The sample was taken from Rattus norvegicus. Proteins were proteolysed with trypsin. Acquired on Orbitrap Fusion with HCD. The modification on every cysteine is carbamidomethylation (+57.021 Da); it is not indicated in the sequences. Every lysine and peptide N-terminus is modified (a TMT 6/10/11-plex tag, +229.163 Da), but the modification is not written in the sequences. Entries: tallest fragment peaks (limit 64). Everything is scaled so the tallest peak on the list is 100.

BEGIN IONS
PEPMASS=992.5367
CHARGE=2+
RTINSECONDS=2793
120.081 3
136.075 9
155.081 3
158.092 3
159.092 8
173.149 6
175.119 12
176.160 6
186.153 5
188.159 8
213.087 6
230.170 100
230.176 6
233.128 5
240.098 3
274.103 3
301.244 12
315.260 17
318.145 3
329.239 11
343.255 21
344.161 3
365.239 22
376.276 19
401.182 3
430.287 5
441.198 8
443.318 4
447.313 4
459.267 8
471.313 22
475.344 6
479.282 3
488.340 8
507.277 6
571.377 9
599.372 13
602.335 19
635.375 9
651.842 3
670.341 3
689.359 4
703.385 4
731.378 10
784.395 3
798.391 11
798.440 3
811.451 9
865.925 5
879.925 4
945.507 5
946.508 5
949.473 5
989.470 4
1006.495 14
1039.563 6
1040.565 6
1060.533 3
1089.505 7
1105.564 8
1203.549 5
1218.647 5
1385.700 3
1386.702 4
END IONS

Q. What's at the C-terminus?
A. Lysine (K)

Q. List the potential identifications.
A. IQQPDLDFYCVK (very high)

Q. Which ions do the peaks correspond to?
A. y1 (376.276), y2 (475.344), y3 (635.375), y4 (798.440), y5 (945.507), y6 (1060.533), y9 (1385.700), b1 (343.255), b2 (471.313), b3 (599.372), b5 (811.451), b7 (1039.563), a1 (315.260), a2 (443.318), a3 (571.377), internal PDLD (441.198), F immonium (120.081), Y immonium (136.075), whole tag (230.170), y5 13C (946.508), b7 13C (1040.565), y9 13C (1386.702)